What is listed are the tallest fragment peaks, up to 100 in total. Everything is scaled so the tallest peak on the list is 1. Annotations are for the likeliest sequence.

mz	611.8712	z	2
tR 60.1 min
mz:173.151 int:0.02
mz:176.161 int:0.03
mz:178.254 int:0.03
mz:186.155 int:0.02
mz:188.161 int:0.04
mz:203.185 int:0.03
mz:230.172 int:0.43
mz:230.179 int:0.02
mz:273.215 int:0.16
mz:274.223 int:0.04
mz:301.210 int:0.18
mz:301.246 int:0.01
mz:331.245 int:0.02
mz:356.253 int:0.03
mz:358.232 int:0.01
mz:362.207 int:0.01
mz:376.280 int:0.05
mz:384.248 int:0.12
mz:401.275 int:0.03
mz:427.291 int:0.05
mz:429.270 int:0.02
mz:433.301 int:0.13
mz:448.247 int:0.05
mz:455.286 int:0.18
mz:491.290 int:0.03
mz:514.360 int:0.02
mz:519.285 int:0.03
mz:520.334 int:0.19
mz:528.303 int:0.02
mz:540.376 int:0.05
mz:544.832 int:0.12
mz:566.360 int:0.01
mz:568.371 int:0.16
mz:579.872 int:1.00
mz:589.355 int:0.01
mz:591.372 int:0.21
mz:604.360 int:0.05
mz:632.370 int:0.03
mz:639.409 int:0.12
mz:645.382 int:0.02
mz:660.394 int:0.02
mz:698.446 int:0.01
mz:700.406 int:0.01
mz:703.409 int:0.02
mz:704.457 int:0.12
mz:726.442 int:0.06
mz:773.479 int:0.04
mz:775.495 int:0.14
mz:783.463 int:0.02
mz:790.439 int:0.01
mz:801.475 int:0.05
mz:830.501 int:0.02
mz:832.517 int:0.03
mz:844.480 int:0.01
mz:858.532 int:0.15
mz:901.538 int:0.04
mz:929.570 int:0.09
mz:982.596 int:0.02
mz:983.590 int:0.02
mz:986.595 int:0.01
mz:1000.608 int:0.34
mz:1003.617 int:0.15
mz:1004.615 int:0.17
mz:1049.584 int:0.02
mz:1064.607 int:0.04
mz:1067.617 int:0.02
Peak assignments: y1 +K(+229.16) at 376.28, y2 +G at 433.30, y3 +S at 520.33, y4 +A at 591.37, y5 +L at 704.46, y6 +A at 775.50, b1 +(+229.16)-A at 301.21, b2 +M(+15.99) at 448.25, b3 +A at 519.29, b4 +L at 632.37, b5 +A at 703.41, b6 +S at 790.44, y7-CH4SO at 858.53, b2-CH4SO at 384.25, b3-CH4SO at 455.29, b4-CH4SO at 568.37, b5-CH4SO at 639.41, b6-CH4SO at 726.44, b7-CH4SO at 783.46, a1 at 273.22, a3 at 491.29, precursor-CH4SO²⁺ at 579.87, whole tag at 230.17
First choice: (+229.16)-AM(+15.99)ALASGK(+229.16) (confident)
Monoisotopic mass: 1221.7157 Da | From protein: CO dehydrogenase/acetyl-CoA synthase delta subunit, TIM barrel (Dhaf_2796, B8FXA1) | Location: 29-36 | Organism: Desulfitobacterium hafniense | Cleavage: one end was not made by the enzyme | Order taken from the database: none

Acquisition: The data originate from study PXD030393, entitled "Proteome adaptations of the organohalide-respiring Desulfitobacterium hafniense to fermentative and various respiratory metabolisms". The sample analysed here came from Desulfitobacterium hafniense DCB-2. Experimental condition: strain: DCB-2; material: cells; extract: OFF-Gel peptide fraction; fraction: 12. Proteolysis was carried out with trypsin. Instrument: Orbitrap Fusion Lumos, HCD.